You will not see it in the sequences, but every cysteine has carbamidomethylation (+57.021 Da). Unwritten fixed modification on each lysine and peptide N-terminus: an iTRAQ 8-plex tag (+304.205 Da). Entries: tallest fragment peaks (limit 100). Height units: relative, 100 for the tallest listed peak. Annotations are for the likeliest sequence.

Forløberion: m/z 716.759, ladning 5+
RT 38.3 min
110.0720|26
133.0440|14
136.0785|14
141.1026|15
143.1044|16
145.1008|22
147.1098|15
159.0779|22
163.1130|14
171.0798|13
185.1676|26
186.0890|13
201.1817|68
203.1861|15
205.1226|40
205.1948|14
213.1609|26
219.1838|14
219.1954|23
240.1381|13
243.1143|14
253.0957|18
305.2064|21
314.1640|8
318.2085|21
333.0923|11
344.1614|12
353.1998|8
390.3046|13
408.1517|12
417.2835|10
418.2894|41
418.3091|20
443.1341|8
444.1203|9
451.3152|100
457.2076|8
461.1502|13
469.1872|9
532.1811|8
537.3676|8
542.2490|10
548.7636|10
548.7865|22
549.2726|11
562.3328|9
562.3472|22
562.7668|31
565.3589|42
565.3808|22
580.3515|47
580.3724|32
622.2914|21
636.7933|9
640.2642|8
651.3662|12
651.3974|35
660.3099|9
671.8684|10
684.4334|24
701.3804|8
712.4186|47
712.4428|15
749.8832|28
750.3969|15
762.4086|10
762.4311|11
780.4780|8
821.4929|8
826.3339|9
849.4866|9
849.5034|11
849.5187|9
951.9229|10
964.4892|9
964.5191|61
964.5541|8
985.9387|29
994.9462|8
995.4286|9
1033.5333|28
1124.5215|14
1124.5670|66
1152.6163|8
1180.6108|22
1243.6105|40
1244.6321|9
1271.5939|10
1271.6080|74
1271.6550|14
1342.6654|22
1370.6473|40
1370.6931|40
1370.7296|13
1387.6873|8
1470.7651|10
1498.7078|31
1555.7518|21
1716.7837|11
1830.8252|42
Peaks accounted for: y1 451.3152, y2 580.3515, y3 651.3974, b1 418.2894, b2 565.3589, b3 712.4428, b4 849.4866, b5 964.5191, b6 1124.5670, b7 1271.6080, b8 1370.6931, b9++ 749.8832, b10 1555.7518, b12 1830.8252, b14++ 994.9462, y2-H2O 562.3472, y4-NH3 762.4311, b14-H2O++ 985.9387, a1 390.3046, a2 537.3676, a3 684.4334, a4 821.4929, a7 1243.6105, imm(H) 110.0720, imm(C(cam)) 133.0440
First choice: LFFHDCFVQGCDASVLVASTGANQAEK
Probability correct: 99%
Also possible: none found
Modified residues: only the fixed ones; Elemental formula: C143[13C]14H243N41[15N]2O48S2; Intensity explained: 41%; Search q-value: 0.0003; Measured neutral mass: 3578.759 Da; Order taken from the database: C11-D12, A13-S14, V15-Q24

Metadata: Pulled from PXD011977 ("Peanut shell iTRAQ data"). Taxonomy: Arachis hypogaea. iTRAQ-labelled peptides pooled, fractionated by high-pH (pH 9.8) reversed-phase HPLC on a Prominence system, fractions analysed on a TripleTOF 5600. The sample: run type: fraction series; material: shell; extract: high-pH reversed-phase peptide fraction; itraq channels: mixed treatment conditions. Cleavage enzyme: trypsin. Acquisition instrument: TripleTOF 5600.